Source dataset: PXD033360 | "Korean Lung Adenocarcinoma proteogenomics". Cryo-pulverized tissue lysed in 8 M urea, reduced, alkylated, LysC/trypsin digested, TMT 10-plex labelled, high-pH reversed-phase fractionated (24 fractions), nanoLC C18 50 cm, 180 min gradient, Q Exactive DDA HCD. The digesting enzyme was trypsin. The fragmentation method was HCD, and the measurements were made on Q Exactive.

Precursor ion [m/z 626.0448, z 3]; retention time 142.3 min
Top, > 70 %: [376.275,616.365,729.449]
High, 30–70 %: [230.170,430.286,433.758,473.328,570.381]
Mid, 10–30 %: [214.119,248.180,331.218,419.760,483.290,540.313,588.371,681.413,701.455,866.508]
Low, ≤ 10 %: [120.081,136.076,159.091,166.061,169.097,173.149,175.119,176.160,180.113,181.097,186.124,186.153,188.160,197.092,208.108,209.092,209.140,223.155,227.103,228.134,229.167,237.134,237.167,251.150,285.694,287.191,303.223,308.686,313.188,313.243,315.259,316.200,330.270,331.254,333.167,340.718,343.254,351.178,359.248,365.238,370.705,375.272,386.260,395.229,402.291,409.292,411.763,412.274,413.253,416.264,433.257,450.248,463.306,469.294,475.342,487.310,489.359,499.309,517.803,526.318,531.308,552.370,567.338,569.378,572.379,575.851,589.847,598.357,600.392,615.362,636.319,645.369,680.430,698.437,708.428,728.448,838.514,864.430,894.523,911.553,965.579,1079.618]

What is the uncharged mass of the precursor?
The m/z less the proton mass (1.00728), all multiplied by 3, is 1875.113 Da.

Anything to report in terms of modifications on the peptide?
Yes, the peptide is modified: a TMT 6/10/11-plex tag on the N-terminus and a TMT 6/10/11-plex tag on K12.

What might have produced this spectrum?
- (+229.16)-TVWIHVNVQPPK(+229.16)	firm

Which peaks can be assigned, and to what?
159.09 = imm(W); 186.12 = internal-VN-CO; 209.14 = internal-HV-CO; 214.12 = internal-VN; 223.16 = internal-IH-CO; 228.13 = internal-VQ; 230.17 = whole tag; 237.13 = internal-HV; 237.17 = y2(2+); 251.15 = internal-IH; 285.69 = y3(2+); 303.22 = a1; 313.19 = internal-VNV; 331.22 = b1; 351.18 = internal-HVN; 359.25 = y1-NH3; 376.28 = y1; 402.29 = a2; 412.27 = b2-H2O; 430.29 = b2; 433.76 = b5(2+); 450.25 = internal-HVNV; 473.33 = y2; 483.29 = b6(2+); 531.31 = b7-H2O(2+); 540.31 = b7(2+); 552.37 = y3-H2O; 570.38 = y3; 588.37 = a3; 589.85 = b8(2+); 598.36 = b3-H2O; 616.37 = b3; 645.37 = b9-NH3(2+); 680.43 = y4-H2O; 681.41 = y4-NH3; 698.44 = y4; 701.46 = a4; 729.45 = b4; 838.51 = a5; 866.51 = b5; 894.52 = y6-NH3; 911.55 = y6; 965.58 = b6; 1079.62 = b7

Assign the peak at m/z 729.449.
m/z 729.449 is labelled b4, which refers to the first 4 residues (TVWI), charge 1+.